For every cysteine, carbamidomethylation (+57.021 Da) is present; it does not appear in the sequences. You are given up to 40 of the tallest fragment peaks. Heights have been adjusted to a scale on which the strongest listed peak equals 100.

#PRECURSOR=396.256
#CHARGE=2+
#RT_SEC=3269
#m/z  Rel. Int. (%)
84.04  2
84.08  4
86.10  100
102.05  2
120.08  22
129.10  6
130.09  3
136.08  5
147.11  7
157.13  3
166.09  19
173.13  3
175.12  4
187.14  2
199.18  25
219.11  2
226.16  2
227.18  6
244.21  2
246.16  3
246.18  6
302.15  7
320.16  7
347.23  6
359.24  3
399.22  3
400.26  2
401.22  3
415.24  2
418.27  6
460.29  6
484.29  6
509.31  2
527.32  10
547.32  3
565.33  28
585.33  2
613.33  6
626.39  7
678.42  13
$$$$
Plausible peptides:
#1 ILFATVK [0.99]
Calculated mass: 790.4953 Da; Explained intensity: 72%; Bonds covered: 6 of 6; Protein match: Uncharacterized protein (EHI_164800, C4M1X3); Protein positions: 542-548; Observed mass: 790.497 Da
Peak assignments: 84.08: K-NH3 immonium; 86.10: L/I immonium; 120.08: F immonium; 129.10: y1-H2O; 130.09: y1-NH3; 147.11: y1; 199.18: a2; 219.11: int. FA; 227.18: b2; 246.18: y2; 302.15: int. FAT-H2O; 320.16: int. FAT; 347.23: y3; 400.26: y4-H2O; 418.27: y4; 547.32: y5-H2O; 565.33: y5; 678.42: y6

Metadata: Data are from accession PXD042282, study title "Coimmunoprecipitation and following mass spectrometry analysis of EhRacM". The biological source of the sample is Entamoeba histolytica HM-1:IMSS. The study asks which proteins bind the Rho small GTPase EhRacM, a negative regulator of macropinocytosis in Entamoeba histolytica. HA-tagged EhRacM and an empty HA vector (mock) were expressed in trophozoites, crosslinked, and immunoprecipitated with anti-HA. Three independent co-IP pairs were analysed by shotgun proteomics. Recorded for this sample: strain: HM-1:IMSS; material: trophozoites; genotype: HA-EhRacM overexpression; treatment: DSP crosslinking; medium: BIS medium; extract: anti-HA co-immunoprecipitation eluate. Enzyme used for proteolysis: trypsin. Which instrument? Orbitrap Fusion Lumos.